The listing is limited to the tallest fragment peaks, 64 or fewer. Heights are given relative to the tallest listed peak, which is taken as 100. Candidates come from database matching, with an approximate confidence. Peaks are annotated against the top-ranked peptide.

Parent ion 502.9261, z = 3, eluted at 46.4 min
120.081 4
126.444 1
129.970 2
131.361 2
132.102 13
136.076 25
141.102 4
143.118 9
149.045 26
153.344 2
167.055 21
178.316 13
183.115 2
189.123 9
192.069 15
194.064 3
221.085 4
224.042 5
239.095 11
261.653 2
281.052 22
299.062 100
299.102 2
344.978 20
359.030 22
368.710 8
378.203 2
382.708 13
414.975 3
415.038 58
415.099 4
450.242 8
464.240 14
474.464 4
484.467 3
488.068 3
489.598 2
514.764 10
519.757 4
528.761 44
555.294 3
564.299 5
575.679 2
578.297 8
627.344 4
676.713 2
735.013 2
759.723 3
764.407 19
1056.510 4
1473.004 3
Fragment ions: 132.102 is y1 +L | 189.123 is y2 +G | 627.344 is b5 | 764.407 is b6 +H | 382.708 is b6 2+ | 464.240 is b7 2+ +Y | 1056.510 is b8 +E | 528.761 is b8 2+ | 578.297 is b9 2+ +V | 519.757 is b8-H2O 2+ | 136.076 is immonium Y
Assignment: LLREDHYEVYGL
Certainty: secure
Mods: none
Explained intensity: 27%
Backbone bonds with an ion: 7 of 11
Observed mass: 1505.756 Da
Termini: one end was not made by the enzyme
Stretches of unproven order: L1-D5

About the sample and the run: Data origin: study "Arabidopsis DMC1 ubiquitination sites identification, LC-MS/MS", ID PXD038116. The sample: organism: Arabidopsis thaliana; material: recombinant DMC1 protein purified from Escherichia coli; treatment: in vitro ubiquitination assay. The proteins underwent trypsin digestion. Recorded on Orbitrap Fusion Lumos.